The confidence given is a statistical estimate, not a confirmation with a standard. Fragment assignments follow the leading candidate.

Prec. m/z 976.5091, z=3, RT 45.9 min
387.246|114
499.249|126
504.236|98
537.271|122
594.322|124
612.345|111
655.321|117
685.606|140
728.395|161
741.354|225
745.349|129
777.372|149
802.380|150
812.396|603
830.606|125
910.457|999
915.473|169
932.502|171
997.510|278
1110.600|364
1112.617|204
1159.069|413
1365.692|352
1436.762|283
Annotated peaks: y26^3 (910.457), y7 (812.396), y9 (1110.600), y8 (997.510), y6 (741.354), y12^2 (728.395), y8^2 (499.249), y4 (537.271), y10^2 (612.345)
Hits:
1. VVPGFLGGSADLASSNMTLLK[Carbamidomethyl]AFGDFQK, about even, 40%
2. other, about even, 60%

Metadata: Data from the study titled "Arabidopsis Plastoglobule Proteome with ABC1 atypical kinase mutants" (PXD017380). The sample under study is from Arabidopsis thaliana. Sample conditions: strain: Col-0; time: 2.5 weeks growth; medium: soil, 16 hour photoperiod. Proteins were proteolysed with trypsin. Recorded on Q Exactive.